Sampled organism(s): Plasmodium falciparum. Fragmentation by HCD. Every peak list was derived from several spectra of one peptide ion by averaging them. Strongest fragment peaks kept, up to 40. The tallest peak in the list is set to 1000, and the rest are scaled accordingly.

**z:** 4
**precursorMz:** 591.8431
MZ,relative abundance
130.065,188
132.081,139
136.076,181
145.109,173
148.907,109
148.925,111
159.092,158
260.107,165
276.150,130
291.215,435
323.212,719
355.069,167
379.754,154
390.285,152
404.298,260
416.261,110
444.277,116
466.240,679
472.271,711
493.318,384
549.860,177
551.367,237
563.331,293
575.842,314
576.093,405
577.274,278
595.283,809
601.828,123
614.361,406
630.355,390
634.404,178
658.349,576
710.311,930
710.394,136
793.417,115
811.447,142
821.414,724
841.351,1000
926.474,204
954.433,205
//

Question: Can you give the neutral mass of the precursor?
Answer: 2363.343 Da [(m/z − 1.00728) × 4].

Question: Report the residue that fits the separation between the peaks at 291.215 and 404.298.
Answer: The gap amounts to 113.083; the matching residue is leucine or isoleucine (L/I) at residue mass 113.084.

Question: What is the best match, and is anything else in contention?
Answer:
  [+144.1021]-LK[+144.1021]DLINILC[+57.0215]GTHM[+15.9949]FLK[+144.1021]: near certain, 99%

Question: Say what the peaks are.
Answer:
- 291.22: y1
- 404.30: y2
- 551.37: y3
- 323.21: b3++
- 379.75: b4++
- 493.32: b6++
- 549.86: b7++
- 634.40: y4-CH4SO
- 575.84: parent-CH4SO++++
- 145.11: tag ion
- 576.09: parent-CH4SO++++ iso1

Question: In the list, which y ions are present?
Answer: y1, y2 and y3.